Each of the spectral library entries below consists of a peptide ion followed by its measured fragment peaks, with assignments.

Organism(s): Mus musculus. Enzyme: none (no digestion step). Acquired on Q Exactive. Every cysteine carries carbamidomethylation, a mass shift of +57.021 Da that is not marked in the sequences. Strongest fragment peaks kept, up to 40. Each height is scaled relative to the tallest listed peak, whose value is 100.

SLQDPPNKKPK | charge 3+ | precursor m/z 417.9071
101.071	8	imm Q
102.055	6	?
110.071	8	?
116.071	5	?
120.081	15	?
129.102	65	y1-H2O
130.086	6	y1-NH3
136.075	9	?
143.117	36	?
147.112	8	y1
157.097	11	?
159.112	5	?
171.112	11	?
173.128	81	a2
175.119	10	?
185.164	6	?
201.122	14	b2
226.081	8	?
226.154	9	y2-H2O
227.066	6	?
244.092	10	internal QD
244.165	22	y2
271.140	10	?
311.145	9	?
468.294	5	internal PNKK
517.291	7	y9-H2O++
565.345	11	internal PPNKK
593.274	9	?
640.366	11	?
664.367	6	?
693.437	6	?
706.362	6	?
711.451	24	y6
790.492	36	?
808.502	100	y7
835.470	7	?
890.425	7	?
1034.560	17	y9-NH3
1051.581	5	y9
1064.564	8	?
Assignment confidence: 99%